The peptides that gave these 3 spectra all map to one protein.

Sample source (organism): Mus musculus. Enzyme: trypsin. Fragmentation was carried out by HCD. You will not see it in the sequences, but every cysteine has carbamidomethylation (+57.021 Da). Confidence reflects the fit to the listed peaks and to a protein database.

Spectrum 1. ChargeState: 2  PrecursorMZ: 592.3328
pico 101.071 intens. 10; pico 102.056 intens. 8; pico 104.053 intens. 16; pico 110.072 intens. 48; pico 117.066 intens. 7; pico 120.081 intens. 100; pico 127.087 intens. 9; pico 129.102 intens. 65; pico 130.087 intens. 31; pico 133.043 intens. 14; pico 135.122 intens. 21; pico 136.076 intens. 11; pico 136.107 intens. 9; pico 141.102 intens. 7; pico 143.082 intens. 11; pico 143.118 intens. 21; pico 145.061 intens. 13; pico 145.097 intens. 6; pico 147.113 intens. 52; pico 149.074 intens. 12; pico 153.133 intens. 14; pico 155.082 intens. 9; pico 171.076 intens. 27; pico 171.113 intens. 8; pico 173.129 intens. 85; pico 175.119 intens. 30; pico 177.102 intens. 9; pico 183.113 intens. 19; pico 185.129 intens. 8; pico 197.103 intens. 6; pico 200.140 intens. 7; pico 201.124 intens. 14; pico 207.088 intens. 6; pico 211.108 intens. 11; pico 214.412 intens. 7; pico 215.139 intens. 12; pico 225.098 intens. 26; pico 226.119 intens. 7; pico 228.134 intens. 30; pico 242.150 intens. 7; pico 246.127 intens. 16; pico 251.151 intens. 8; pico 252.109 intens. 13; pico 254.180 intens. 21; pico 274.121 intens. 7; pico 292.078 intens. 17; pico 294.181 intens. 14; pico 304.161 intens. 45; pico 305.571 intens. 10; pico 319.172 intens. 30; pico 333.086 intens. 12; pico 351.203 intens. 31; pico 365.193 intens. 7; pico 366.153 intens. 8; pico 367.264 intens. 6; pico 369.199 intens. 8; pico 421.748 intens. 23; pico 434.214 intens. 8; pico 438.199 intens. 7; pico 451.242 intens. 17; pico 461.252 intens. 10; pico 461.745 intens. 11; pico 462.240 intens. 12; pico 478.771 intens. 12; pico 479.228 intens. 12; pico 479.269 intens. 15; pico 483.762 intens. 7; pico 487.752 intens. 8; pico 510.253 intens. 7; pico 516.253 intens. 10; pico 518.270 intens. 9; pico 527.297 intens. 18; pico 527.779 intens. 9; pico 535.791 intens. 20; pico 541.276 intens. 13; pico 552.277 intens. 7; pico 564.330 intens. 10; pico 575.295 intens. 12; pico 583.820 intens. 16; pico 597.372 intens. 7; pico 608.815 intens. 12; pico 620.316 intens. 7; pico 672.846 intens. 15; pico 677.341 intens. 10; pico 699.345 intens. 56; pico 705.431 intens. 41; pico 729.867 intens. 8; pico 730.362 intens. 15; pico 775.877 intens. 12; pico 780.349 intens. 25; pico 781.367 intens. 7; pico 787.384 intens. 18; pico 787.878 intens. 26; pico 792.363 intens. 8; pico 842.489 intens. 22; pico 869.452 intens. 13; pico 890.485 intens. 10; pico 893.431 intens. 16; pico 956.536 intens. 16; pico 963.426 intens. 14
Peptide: LNNHLLQGFK [0.99]
Assignments:
| m/z | ion |
|---|---|
| 120.081 | imm. F |
| 129.102 | y1-H2O |
| 147.113 | y1 |
| 110.072 | imm. H |
| 705.431 | y6 |
| 130.087 | y1-NH3 |
| 351.203 | y3 |
| 228.134 | b2 |
| 421.748 | y7++ |
| 842.489 | y7 |
| 535.791 | y9++ |
| 956.536 | y8 |
| 583.820 | precursor-NH3++ |
| 294.181 | y2 |
| 478.771 | y8++ |
| 575.295 | b5-NH3 |
| 211.108 | b2-NH3 |
| 101.071 | imm. Q |
| 890.485 | b8 |
| 461.252 | y4-H2O |
| 366.153 | internal NNH |
| 200.140 | a2 |
| 365.193 | internal NHL |

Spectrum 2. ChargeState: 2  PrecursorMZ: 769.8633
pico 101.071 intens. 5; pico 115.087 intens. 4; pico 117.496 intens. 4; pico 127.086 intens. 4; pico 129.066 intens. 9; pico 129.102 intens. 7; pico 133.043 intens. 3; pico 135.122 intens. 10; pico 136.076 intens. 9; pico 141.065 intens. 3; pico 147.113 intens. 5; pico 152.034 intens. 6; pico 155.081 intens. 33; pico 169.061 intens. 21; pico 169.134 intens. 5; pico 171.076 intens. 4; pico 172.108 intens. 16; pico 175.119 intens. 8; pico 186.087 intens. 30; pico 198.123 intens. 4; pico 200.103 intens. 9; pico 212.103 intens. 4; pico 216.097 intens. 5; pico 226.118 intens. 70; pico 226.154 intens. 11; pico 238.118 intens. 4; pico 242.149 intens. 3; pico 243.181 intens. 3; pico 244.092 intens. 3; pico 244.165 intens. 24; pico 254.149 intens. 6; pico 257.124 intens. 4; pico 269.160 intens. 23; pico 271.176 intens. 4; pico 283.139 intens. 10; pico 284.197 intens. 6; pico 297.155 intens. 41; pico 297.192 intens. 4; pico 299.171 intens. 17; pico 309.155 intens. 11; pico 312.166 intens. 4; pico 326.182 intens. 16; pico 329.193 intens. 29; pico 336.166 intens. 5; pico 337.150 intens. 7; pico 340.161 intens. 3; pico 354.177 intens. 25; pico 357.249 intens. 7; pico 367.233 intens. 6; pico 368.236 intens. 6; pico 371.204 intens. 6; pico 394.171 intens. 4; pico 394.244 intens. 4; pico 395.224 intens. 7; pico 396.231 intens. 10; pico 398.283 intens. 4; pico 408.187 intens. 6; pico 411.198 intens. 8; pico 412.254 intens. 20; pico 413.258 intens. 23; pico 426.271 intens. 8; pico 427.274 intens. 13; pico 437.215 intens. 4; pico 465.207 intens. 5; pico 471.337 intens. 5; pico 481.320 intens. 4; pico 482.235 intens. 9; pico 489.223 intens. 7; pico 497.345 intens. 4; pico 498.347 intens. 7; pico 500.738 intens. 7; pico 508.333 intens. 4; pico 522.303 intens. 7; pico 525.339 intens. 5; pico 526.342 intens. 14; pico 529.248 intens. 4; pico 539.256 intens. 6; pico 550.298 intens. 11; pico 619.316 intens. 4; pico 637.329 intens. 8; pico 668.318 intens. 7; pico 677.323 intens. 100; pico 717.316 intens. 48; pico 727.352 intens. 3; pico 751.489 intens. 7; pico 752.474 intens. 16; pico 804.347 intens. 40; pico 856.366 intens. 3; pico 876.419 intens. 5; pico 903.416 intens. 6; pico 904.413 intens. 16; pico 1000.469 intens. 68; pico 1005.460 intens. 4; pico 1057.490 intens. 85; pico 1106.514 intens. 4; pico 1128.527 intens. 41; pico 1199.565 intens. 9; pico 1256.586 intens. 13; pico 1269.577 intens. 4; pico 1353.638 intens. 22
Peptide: GQPGAAGPVSPMCPGR [0.99]
Assignments:
| m/z | ion |
|---|---|
| 677.323 | y14++ |
| 1057.490 | y10 |
| 226.118 | internal QP |
| 1000.469 | y9 |
| 717.316 | y6 |
| 1128.527 | y11 |
| 297.155 | internal PGAA |
| 804.347 | y7 |
| 155.081 | internal PG |
| 186.087 | b2 |
| 329.193 | y3 |
| 354.177 | internal QPGA |
| 1353.638 | y14 |
| 169.061 | b2-NH3 |
| 1256.586 | y13 |
| 283.139 | b3 |
| 482.235 | b6 |
| 1199.565 | y12 |
| 129.066 | internal GA |
| 200.103 | internal GAA |
| 411.198 | b5 |
| 175.119 | y1 |
| 489.223 | y4 |
| 668.318 | y14-H2O++ |
| 500.738 | y9++ |
| 539.256 | b7 |
| 903.416 | y8 |
| 254.149 | internal GPV |
| 101.071 | imm. Q |
| 465.207 | b6-NH3 |
| 198.123 | internal QP-CO |
| 127.086 | internal PG-CO |
| 529.248 | y10++ |
| 257.124 | internal GAAG |
| 312.166 | y3-NH3 |
| 394.171 | b5-NH3 |
| 340.161 | b4 |
| 133.043 | imm. C(cam) |

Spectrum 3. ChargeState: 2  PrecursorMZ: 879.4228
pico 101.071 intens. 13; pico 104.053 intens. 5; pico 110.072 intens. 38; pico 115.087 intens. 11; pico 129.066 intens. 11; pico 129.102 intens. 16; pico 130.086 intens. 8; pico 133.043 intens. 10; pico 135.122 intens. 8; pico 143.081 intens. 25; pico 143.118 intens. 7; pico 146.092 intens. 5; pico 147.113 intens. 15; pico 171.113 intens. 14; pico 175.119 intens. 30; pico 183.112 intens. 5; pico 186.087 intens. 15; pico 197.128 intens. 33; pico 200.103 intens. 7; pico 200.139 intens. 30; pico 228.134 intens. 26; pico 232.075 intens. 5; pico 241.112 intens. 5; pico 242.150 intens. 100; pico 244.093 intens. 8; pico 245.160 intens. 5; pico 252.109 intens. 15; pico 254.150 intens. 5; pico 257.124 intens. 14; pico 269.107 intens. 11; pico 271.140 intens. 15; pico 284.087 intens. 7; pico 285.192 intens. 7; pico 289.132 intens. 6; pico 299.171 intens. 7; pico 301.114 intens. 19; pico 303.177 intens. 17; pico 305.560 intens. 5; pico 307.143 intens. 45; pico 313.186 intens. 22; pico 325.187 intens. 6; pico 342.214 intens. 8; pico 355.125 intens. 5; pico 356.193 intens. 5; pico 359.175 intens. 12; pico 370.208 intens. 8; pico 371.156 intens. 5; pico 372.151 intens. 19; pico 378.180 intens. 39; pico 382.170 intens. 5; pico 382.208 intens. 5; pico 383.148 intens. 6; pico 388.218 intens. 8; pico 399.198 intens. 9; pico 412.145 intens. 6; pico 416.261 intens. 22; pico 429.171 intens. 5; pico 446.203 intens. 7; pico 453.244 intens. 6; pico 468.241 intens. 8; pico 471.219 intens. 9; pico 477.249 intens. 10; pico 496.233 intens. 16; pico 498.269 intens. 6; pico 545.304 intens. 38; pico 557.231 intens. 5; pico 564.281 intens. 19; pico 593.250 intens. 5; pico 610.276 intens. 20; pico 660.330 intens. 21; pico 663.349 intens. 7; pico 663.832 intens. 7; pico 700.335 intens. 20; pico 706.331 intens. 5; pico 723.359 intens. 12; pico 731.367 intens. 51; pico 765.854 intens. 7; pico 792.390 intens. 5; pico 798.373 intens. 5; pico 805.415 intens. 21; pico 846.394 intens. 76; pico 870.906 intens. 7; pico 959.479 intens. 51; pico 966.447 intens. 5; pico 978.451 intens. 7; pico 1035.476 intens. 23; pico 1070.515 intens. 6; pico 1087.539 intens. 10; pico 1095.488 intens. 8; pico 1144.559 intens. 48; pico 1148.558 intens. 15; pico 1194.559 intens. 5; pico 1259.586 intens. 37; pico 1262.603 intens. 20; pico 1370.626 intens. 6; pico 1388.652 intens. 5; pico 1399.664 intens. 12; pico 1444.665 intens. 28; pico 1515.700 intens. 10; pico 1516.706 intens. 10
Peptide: NLMHNLGGEEVSVACK [0.99]
Assignments:
| m/z | ion |
|---|---|
| 307.143 | y2 |
| 378.180 | y3 |
| 110.072 | imm. H |
| 200.139 | a2 |
| 228.134 | b2 |
| 1035.476 | y10 |
| 1262.603 | y12 |
| 700.335 | y13++ |
| 610.276 | b5 |
| 564.281 | y5 |
| 496.233 | b4 |
| 129.102 | y1-H2O |
| 147.113 | y1 |
| 1148.558 | y11 |
| 723.359 | b6 |
| 1399.664 | y13 |
| 359.175 | b3 |
| 477.249 | y4 |
| 133.043 | imm. C(cam) |
| 244.093 | internal GGE |
| 1095.488 | b10 |
| 468.241 | a4 |
| 130.086 | y1-NH3 |
| 663.349 | y6 |
| 765.854 | y14++ |
| 870.906 | precursor-NH3++ |
| 978.451 | y9 |
| 383.148 | internal MHN |
| 289.132 | y2-H2O |
| 966.447 | b9 |
| 593.250 | b5-NH3 |
| 104.053 | imm. M |
| 1194.559 | b11 |
| 706.331 | b6-NH3 |
| 792.390 | y7 |

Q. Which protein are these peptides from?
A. Alpha-2-HS-glycoprotein (Ahsg, P29699).

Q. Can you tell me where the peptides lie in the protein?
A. LNNHLLQGFK (48-57), NLMHNLGGEEVSVACK (233-248), GQPGAAGPVSPMCPGR (324-339).

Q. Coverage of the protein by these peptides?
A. Together they cover 42 out of 345 residues (12%).